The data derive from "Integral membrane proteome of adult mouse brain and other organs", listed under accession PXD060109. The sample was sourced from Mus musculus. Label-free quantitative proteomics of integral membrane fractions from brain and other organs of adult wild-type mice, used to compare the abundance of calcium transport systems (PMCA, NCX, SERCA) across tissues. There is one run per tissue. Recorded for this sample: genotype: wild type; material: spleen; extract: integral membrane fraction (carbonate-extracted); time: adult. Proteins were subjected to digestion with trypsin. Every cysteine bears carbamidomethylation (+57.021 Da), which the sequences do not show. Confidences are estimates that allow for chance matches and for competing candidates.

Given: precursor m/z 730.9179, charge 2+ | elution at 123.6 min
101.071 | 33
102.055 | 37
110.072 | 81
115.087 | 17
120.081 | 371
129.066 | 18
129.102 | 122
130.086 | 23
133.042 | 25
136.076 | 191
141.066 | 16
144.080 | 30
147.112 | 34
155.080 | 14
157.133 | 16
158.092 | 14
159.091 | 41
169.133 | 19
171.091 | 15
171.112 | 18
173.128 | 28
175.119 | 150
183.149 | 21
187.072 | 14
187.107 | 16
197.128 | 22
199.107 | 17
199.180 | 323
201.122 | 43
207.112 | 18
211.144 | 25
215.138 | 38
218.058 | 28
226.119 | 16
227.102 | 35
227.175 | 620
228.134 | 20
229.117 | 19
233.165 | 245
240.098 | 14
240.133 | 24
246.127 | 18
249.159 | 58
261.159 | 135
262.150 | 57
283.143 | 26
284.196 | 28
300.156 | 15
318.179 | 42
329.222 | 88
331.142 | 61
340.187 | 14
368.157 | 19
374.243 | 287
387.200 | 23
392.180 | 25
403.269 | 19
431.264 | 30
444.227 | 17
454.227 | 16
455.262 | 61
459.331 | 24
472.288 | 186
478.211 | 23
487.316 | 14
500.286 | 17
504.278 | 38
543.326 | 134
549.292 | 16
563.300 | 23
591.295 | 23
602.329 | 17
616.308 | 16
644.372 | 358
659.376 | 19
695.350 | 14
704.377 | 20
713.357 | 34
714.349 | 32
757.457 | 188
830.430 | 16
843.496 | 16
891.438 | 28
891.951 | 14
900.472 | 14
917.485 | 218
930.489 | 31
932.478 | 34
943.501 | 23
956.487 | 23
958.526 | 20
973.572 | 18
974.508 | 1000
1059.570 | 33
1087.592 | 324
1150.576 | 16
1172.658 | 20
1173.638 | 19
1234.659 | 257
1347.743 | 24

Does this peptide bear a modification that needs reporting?
No modification to report.

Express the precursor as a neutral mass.
The neutral mass is 1459.821 Da, from (m/z − 1.00728) × 2.

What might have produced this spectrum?
ILFIGCITAPTVR - 99%

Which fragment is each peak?
y1+ at 175.119, y4+ at 472.288, y5+ at 543.326, y6+ at 644.372, y7+ at 757.457, y8+ at 917.485, y9+ at 974.508, y10+ at 1087.592, y11+ at 1234.659, y12+ at 1347.743, b2+ at 227.175, b3+ at 374.243, b6+ at 704.377, y1-NH3+ at 158.092, y4-NH3+ at 455.262, a2+ at 199.180, int(IG) at 171.112, int(TV-CO) at 173.128, int(IT-H2O) at 197.128, int(PT) at 199.107, int(TV) at 201.122, int(IT) at 215.138, int(GC) at 218.058, int(LF-CO) at 233.165, int(LF) at 261.159, int(FIG) at 318.179, int(IGC) at 331.142, int(LFIG) at 431.264, int(IGCI) at 444.227, int(FIGC) at 478.211, imm. F at 120.081, imm. C(cam) at 133.042